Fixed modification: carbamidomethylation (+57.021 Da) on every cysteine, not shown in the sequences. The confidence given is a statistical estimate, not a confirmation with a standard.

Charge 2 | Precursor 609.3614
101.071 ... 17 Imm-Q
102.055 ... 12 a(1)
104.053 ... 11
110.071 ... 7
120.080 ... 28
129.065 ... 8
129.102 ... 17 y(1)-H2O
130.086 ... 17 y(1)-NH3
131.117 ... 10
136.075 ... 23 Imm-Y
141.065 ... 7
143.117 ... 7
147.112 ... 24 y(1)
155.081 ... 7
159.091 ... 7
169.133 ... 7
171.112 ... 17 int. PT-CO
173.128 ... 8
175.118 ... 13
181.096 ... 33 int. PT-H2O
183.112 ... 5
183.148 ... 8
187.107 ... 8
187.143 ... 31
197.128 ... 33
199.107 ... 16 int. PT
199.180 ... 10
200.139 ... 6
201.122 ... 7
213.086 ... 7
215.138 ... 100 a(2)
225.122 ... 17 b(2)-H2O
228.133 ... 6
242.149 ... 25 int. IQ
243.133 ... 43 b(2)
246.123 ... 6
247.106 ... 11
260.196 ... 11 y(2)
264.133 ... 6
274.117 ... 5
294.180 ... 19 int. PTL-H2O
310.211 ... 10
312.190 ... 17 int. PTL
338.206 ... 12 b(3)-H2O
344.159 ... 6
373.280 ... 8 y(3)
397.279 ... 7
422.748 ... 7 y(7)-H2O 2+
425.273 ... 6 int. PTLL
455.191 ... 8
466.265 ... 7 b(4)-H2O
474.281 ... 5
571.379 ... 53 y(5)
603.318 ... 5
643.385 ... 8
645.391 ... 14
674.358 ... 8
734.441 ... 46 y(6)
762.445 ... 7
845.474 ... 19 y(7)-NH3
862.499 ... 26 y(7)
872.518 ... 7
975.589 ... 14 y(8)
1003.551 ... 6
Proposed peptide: ELIQYPTLLK
Confidence: 0.99
PTMs: none; Calculated monoisotopic mass: 1216.7067 Da; Explained intensity: 63%; Backbone bonds with an ion: 7 of 9; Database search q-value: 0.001; Source protein: Beta-lactamase family protein (Bma-lact-5, A0A4E9FBD5); Species: Brugia malayi; Observed mass: 1216.708 Da; Order not fixed by the main ion series: E1-L2, P6-T7

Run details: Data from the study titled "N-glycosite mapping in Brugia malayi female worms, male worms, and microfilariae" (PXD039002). Taxon: Brugia malayi. The study maps N-linked glycosylation sites across the proteome of the filarial parasite Brugia malayi at three host stages: adult female worms, adult male worms and microfilariae. Tryptic peptides were deglycosylated with PNGase F in 18O water, either without enrichment (total) or after Fbs1-GYR enrichment of N-glycopeptides. Each stage sample was a pooled lysate analysed in technical triplicate. Experimental condition: material: microfilariae; time: microfilariae; treatment: PNGase F deglycosylation in 18O water; extract: total tryptic peptides (no enrichment). Digestion enzyme: trypsin. Note that the data were acquired on Q Exactive with HCD fragmentation.